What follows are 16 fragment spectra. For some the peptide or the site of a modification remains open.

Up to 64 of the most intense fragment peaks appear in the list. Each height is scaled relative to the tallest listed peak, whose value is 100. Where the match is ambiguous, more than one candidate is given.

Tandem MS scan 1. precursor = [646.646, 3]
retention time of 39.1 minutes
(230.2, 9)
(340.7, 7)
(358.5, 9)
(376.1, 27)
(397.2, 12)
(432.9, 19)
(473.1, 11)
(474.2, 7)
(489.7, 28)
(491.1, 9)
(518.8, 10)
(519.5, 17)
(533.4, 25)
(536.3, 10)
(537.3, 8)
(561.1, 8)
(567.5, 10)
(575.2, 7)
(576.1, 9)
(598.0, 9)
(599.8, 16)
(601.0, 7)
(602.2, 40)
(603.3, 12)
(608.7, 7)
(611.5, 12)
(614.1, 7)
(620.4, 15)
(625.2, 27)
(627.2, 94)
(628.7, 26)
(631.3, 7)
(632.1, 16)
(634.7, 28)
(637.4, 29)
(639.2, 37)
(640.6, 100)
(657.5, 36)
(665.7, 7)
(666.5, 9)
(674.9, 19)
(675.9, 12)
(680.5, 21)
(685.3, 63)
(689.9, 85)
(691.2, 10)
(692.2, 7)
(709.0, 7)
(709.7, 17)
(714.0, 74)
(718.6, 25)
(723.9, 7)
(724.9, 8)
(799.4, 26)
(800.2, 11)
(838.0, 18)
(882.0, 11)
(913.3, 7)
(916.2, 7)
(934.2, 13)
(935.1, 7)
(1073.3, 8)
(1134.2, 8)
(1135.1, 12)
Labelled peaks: none made
Peptide call: no confident match

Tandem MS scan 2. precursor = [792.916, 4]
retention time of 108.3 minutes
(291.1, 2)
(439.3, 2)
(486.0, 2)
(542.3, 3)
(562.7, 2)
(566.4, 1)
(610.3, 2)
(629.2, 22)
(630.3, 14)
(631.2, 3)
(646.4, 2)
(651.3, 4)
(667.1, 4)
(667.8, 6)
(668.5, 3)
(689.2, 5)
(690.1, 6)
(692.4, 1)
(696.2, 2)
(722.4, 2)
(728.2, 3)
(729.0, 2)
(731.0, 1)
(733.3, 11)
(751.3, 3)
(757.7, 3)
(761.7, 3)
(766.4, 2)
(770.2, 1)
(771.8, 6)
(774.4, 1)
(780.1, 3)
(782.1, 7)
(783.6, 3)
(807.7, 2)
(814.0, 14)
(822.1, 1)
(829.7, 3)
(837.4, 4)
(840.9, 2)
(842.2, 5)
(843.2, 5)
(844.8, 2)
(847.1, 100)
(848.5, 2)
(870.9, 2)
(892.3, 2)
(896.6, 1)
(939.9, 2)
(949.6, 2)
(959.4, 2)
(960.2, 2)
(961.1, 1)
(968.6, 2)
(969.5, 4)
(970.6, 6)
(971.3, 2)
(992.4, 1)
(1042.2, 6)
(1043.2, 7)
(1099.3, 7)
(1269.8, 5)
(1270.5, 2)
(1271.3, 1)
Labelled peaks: none made
Peptide call: not identified

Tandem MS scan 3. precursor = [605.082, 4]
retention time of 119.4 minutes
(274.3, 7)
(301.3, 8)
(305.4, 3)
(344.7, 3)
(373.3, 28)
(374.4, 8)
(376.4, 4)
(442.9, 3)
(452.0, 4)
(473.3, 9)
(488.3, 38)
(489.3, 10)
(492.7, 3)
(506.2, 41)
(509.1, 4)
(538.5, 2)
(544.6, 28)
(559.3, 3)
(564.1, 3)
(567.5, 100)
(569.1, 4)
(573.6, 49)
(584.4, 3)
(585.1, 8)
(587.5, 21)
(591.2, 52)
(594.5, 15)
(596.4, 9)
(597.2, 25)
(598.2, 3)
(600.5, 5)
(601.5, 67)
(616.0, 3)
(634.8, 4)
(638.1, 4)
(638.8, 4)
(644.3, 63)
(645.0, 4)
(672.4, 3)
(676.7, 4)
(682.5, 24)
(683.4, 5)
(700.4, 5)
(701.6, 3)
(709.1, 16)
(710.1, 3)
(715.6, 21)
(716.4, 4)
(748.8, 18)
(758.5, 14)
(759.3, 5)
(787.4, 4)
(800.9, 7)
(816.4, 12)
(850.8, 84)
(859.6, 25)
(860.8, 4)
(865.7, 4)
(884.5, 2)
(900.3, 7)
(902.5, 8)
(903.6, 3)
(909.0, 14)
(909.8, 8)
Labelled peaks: none made
Peptide call: no reliable match

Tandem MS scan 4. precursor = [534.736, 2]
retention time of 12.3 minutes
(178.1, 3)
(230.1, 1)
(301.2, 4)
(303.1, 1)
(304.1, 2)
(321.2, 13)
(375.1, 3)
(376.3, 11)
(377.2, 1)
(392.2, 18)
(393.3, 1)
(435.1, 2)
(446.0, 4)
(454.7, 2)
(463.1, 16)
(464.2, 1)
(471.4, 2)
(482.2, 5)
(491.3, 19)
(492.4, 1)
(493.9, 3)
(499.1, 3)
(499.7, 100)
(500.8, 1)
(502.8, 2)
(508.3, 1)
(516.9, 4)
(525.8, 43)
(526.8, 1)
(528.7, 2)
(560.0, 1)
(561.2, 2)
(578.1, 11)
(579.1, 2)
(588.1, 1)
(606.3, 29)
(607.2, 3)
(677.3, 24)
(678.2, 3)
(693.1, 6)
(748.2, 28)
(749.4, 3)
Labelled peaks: none made
Peptide call: no confident match

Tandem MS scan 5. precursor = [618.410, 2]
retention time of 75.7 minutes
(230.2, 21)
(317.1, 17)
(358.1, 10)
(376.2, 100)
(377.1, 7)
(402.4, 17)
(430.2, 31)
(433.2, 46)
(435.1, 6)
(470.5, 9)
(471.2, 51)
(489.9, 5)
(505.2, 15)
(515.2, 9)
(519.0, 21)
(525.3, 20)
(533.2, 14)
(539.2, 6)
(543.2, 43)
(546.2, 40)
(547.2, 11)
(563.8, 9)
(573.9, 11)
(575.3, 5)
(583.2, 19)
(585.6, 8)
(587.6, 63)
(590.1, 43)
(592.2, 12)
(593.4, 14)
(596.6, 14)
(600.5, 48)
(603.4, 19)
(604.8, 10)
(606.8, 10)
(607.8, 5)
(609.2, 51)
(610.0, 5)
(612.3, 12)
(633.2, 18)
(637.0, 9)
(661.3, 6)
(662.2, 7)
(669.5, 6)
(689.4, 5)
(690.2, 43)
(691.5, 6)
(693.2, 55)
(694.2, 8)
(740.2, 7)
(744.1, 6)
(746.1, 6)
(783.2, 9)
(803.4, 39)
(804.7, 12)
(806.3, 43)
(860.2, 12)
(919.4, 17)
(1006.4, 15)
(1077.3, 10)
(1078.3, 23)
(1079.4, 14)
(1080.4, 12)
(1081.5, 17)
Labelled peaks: 317.1 -> b1, 358.1 -> y1-H2O, 376.2 -> y1, 377.1 -> y1 isotope, 430.2 -> b2, 433.2 -> y2, 546.2 -> y3, 547.2 -> y3 isotope, 609.2 -> precursor-H2O++, 662.2 -> a4, 690.2 -> b4, 803.4 -> b5, 806.3 -> y5, 919.4 -> y6
Peptide call: [TMT6plex]-SLFLLGK[TMT6plex]
Est. probability: 60%

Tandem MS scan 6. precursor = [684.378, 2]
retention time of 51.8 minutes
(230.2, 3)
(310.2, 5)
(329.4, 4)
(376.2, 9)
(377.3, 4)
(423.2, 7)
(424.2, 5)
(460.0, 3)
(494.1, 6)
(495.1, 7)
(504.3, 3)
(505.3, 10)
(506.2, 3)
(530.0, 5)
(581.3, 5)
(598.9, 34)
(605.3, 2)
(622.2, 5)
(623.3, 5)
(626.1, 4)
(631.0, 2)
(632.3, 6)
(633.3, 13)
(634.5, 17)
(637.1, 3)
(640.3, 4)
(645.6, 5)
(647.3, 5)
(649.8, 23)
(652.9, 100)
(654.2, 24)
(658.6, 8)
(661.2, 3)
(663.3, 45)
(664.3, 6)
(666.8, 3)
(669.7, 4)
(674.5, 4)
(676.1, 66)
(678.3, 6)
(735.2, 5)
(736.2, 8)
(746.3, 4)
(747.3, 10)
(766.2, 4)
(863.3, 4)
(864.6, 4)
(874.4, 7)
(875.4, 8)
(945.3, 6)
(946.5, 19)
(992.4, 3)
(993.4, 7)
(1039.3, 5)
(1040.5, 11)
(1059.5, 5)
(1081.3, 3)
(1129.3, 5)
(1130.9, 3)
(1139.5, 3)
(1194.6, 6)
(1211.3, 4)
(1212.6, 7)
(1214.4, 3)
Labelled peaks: none made
Peptide call: none found

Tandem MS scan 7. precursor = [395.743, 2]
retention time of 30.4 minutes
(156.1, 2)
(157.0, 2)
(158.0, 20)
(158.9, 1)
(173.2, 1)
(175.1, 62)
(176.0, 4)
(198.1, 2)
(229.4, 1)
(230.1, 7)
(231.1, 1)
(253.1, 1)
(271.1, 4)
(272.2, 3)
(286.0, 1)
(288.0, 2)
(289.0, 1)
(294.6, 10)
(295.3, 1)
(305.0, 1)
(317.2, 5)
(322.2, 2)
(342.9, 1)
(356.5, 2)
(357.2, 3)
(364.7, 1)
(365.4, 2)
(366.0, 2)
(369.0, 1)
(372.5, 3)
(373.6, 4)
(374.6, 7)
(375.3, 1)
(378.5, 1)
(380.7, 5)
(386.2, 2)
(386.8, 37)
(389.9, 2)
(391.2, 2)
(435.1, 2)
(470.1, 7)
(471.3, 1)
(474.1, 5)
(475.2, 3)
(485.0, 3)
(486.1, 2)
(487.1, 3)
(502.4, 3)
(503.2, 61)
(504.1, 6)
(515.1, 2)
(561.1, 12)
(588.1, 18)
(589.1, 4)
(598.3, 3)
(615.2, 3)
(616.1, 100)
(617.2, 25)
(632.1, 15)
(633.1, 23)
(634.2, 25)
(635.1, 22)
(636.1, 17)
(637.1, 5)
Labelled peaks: none made
Peptide call: unidentified

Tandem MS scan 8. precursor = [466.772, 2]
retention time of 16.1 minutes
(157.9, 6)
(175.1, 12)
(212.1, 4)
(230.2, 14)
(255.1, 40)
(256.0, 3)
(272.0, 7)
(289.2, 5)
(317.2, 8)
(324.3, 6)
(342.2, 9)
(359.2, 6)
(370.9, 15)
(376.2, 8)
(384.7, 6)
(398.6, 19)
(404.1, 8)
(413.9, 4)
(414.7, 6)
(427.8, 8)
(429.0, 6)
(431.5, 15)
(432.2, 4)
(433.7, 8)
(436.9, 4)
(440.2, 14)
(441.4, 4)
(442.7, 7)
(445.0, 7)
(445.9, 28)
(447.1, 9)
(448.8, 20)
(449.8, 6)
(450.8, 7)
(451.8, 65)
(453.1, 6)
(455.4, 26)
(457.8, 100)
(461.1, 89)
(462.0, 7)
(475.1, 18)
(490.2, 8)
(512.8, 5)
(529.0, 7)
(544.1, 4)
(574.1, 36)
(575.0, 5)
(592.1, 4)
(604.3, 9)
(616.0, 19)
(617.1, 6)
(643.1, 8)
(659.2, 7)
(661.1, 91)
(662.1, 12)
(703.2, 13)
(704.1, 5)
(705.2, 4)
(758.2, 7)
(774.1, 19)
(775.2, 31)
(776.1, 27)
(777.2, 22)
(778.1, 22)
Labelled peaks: 157.9 -> y1-NH3, 175.1 -> y1, 272.0 -> y2, 317.2 -> b1, 359.2 -> y3, 376.2 -> a2, 404.1 -> b2, 457.8 -> precursor-H2O++, 475.1 -> b3, 529.0 -> y5, 574.1 -> b4, 575.0 -> b4 isotope, 616.0 -> y6, 617.1 -> y6 isotope, 643.1 -> b5-H2O, 661.1 -> b5, 662.1 -> b5 isotope, 758.2 -> b6
Peptide call: [TMT6plex]-SSAVSPR
Est. probability: 80%

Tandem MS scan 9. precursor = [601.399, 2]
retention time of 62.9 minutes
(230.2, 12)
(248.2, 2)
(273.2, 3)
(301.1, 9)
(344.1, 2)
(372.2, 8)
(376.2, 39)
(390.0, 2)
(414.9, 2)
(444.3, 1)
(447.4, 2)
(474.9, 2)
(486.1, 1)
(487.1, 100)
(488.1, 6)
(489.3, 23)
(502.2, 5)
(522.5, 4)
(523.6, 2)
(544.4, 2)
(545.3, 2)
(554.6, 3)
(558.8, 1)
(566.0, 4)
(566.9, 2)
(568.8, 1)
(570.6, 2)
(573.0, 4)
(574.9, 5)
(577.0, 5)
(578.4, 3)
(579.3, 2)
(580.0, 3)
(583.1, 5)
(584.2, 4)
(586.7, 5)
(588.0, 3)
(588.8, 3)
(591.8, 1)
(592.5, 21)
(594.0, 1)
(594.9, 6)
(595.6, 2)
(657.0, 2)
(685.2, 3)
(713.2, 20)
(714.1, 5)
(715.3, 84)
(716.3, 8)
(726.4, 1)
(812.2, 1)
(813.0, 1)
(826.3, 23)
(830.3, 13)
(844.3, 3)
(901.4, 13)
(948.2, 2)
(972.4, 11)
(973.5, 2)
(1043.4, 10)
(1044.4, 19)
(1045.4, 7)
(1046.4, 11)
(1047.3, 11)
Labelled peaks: 273.2 -> a1, 301.1 -> b1, 344.1 -> a2, 372.2 -> b2, 376.2 -> y1, 487.1 -> b3, 488.1 -> b3 isotope, 489.3 -> y2, 592.5 -> precursor-H2O++, 713.2 -> b5, 714.1 -> b5 isotope, 715.3 -> y4, 716.3 -> y4 isotope, 826.3 -> b6, 830.3 -> y5, 901.4 -> y6
Peptide call: [TMT6plex]-AADLLLK[TMT6plex]
Est. probability: 60%

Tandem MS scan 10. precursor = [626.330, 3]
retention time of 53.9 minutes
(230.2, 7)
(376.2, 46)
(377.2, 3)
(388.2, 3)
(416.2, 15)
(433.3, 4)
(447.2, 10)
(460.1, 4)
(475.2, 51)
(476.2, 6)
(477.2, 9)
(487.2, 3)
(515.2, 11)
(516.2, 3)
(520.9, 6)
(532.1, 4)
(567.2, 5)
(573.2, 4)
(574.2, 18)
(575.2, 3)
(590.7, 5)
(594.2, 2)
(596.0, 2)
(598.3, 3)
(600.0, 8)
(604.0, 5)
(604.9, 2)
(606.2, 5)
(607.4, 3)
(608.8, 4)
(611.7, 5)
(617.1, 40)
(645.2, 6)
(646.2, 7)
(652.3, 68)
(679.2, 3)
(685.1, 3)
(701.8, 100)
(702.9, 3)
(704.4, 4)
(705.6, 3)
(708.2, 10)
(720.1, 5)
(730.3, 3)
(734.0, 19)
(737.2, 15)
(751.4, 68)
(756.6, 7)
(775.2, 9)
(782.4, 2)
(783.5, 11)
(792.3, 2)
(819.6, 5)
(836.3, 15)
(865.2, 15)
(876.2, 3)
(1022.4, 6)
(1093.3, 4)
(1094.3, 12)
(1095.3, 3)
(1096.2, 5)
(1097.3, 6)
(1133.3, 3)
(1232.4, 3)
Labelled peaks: none made
Peptide call: unassigned

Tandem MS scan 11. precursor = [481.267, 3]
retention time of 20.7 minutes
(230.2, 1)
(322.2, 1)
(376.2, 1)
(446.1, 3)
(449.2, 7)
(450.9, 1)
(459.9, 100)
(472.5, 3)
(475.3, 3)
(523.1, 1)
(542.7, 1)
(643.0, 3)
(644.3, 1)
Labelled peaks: 459.9 -> b5++, 475.3 -> precursor-H2O+++, 643.0 -> b3
Peptide call: [TMT6plex]-RQEFEM[Oxidation]K[TMT6plex]
Est. probability: 60%

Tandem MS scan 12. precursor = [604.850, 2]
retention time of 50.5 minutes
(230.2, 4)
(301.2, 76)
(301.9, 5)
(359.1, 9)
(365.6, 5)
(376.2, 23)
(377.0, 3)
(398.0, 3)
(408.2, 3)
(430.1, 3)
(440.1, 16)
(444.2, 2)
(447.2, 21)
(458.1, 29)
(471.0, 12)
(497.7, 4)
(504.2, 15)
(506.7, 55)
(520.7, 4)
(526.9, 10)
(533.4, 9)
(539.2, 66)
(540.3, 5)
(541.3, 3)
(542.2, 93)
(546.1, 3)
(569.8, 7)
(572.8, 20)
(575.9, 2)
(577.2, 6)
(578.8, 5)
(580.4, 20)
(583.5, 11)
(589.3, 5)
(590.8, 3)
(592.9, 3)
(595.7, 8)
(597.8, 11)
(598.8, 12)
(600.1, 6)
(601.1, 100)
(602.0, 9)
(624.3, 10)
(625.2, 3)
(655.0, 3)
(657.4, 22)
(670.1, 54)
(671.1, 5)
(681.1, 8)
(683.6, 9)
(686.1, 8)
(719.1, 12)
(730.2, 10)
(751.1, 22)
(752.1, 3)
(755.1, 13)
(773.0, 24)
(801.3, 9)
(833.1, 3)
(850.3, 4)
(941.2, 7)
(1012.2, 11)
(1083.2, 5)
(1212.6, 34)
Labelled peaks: none made
Peptide call: not identified

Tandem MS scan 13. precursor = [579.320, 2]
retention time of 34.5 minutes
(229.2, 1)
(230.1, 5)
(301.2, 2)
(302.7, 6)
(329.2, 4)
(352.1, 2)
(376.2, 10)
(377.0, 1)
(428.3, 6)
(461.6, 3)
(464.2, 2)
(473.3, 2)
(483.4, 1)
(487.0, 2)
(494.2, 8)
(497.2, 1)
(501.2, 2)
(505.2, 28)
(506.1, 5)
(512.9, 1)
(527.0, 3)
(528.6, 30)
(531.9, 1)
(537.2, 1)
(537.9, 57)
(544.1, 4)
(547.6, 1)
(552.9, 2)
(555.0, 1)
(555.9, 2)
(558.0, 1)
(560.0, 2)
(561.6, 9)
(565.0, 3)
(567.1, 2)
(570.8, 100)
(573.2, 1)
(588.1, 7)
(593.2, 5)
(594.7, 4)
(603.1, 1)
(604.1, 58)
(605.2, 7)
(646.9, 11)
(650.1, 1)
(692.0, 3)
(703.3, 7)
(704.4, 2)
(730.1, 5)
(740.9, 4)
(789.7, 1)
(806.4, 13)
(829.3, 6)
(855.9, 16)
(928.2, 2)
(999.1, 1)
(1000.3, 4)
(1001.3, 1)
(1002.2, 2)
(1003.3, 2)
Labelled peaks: none made
Peptide call: none found

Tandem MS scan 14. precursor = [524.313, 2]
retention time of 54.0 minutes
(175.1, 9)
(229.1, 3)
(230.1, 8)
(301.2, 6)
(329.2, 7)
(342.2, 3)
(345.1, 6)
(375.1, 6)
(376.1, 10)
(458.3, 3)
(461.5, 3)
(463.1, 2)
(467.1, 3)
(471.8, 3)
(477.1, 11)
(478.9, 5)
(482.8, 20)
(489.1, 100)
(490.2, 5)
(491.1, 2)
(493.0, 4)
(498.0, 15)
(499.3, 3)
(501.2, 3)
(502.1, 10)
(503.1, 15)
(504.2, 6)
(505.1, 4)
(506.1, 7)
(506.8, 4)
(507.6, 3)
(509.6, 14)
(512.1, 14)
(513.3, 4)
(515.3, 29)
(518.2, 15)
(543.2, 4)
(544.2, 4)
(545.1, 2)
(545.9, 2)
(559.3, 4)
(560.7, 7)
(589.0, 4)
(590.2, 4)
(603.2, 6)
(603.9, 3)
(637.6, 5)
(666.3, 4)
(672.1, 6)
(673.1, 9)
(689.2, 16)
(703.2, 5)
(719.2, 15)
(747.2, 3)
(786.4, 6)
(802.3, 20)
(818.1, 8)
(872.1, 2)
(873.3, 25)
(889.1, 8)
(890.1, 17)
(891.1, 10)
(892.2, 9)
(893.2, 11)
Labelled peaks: 175.1 -> y1, 229.1 -> y2-NH3, 301.2 -> a1, 329.2 -> b1, 458.3 -> y4, 489.1 -> b2, 490.2 -> b2 isotope, 515.3 -> precursor-H2O++, 559.3 -> y5, 590.2 -> b3, 689.2 -> b4, 719.2 -> y6, 802.3 -> b5, 873.3 -> b6
Peptide call: [TMT6plex]-VC[Carbamidomethyl]TVLAR
Est. probability: 70%

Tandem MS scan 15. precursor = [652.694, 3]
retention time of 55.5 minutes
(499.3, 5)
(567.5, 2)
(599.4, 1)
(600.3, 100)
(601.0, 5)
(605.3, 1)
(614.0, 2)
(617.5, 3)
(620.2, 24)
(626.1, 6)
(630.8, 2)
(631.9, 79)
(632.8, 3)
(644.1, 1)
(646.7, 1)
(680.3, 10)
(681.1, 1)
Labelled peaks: 499.3 -> b3-H3PO4, 617.5 -> b7-H2O++, 620.2 -> precursor-H3PO4+++, 631.9 -> y7++, 680.3 -> y8++
Peptide call: [TMT6plex]-VTS[Phospho]PEK[TMT6plex]AEEAK[TMT6plex]
Est. probability: 40%
Other possibilities: [TMT6plex]-VT[Phospho]SPEK[TMT6plex]AEEAK[TMT6plex] 5%
The peaks do not settle the modification site.

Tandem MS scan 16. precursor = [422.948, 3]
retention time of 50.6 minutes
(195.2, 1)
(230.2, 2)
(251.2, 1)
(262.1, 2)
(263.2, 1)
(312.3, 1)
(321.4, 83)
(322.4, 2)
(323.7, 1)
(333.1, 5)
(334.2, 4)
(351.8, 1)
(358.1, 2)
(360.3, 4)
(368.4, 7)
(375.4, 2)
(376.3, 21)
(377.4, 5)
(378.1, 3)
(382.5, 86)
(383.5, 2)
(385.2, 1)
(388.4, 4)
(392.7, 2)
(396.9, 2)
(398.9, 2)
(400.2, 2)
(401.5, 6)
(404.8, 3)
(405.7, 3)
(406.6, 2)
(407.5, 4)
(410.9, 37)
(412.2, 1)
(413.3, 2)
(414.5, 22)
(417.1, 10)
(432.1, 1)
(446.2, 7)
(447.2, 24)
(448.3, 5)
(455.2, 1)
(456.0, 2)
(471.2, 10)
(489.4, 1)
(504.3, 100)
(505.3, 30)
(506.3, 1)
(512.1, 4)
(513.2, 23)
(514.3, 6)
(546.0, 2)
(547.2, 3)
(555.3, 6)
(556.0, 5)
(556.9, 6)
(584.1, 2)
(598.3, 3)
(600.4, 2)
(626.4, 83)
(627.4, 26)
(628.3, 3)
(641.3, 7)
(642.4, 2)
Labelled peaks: 321.4 -> y4++, 376.3 -> y1, 377.4 -> y1 isotope, 382.5 -> b5++, 410.9 -> b6++, 417.1 -> precursor-H2O+++, 446.2 -> b7++, 447.2 -> y2, 448.3 -> y2 isotope, 504.3 -> y3, 505.3 -> y3 isotope, 513.2 -> b3, 514.3 -> b3 isotope, 626.4 -> b4, 627.4 -> b4 isotope, 641.3 -> y4, 642.4 -> y4 isotope
Peptide call: [TMT6plex]-GLIIHGAK[TMT6plex]
Est. probability: 90%
Residues the ladder does not order: G1-I3

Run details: The sample material stems from Mus musculus. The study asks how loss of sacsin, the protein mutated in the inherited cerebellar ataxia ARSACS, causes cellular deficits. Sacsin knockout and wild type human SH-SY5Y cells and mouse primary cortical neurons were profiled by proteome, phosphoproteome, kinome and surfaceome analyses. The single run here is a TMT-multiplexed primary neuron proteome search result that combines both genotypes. The proteins had been digested by trypsin. Fragmentation = CID. The fragment scans are low resolution (about ±0.5 m/z).